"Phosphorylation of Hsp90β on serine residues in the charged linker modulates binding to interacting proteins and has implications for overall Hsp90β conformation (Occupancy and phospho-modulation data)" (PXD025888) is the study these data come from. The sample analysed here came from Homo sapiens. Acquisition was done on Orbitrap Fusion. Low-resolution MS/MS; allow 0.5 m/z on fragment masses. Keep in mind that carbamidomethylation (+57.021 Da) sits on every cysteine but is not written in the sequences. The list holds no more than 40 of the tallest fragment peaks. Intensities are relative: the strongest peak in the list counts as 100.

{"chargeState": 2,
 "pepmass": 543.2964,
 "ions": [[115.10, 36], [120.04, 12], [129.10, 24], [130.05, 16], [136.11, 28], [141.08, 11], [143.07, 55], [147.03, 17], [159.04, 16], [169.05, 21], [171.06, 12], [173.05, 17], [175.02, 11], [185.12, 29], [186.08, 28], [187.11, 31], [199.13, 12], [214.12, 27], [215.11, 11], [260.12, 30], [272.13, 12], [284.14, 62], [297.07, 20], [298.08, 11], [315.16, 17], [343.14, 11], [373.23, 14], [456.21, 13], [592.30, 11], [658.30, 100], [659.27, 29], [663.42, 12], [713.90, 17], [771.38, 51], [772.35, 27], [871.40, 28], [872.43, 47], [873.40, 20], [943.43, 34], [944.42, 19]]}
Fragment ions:
185.12: y1 +R[+10.0083]
272.13: y2 +S
343.14: y3 +A
456.21: y4 +L
658.30: y6 +DS
771.38: y7 +I
872.43: y8 +T
943.43: y9 +A
143.07: b2 +AA
214.12: b3 +A
315.16: b4 +T
297.07: b4-18
115.10: a2
659.27: y6 iso1
772.35: y7 iso1
873.40: y8 iso1
944.42: y9 iso1
Leading candidate: AAATIDSLASR[+10.0083] (confidence 0.99)
Molecular formula: C38[13C]6H78N10[15N]4O17
Calculated mass: 1084.5752 Da
Backbone bonds with an ion: 8 of 10
Protein match: Mediator of RNA polymerase II transcription subunit 17 (MED17, Q9NVC6)
Organism: Homo sapiens
Order taken from the database: D6-S7